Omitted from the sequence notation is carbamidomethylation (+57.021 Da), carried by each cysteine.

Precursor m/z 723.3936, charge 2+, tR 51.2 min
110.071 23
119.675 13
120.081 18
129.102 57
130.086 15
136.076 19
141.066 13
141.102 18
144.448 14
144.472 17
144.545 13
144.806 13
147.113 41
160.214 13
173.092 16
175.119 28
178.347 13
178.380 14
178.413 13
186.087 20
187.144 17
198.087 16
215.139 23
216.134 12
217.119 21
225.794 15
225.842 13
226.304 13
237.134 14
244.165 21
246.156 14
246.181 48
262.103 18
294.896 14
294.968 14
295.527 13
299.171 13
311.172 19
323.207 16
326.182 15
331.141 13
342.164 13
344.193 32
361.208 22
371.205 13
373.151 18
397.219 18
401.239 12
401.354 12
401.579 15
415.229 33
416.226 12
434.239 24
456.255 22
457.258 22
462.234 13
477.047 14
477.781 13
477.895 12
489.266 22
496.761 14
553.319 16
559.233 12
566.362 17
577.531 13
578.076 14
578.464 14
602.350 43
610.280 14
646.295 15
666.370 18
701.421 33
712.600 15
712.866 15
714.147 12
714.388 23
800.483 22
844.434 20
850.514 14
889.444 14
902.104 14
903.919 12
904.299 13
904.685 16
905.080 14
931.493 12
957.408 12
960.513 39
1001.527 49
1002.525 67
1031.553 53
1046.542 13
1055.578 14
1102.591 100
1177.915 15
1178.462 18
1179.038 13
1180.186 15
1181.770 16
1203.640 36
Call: K(gg)TAACVVLQDVK (prob. 99%)
Formula: C61H108N18O20S
Theoretical neutral mass: 1444.7708 Da
Matched intensity: 35%
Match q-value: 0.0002
Precursor neutral mass: 1444.773 Da
Residues whose order the peaks leave open: none
Ions assigned: 129.10 y1-H2O | 130.09 y1-NH3 | 147.11 y1 | 246.18 y2 | 326.18 b2-H2O | 331.14 ACV internal | 344.19 b2 | 361.21 y3 | 397.22 b3-H2O | 415.23 b3 | 489.27 y4 | 602.35 y5 | 646.30 b5 | 701.42 y6 | 714.39 p-H2O²⁺ | 800.48 y7 | 844.43 b7 | 960.51 y8 | 1031.55 y9 | 1102.59 y10 | 1203.64 y11

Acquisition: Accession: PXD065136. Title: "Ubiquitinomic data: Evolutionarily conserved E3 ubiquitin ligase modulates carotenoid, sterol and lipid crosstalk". The analysed material came from Phaffia rhodozyma. The peptides result from digestion with trypsin. Peptides were fragmented with HCD and the spectra were recorded on Q Exactive HF-X.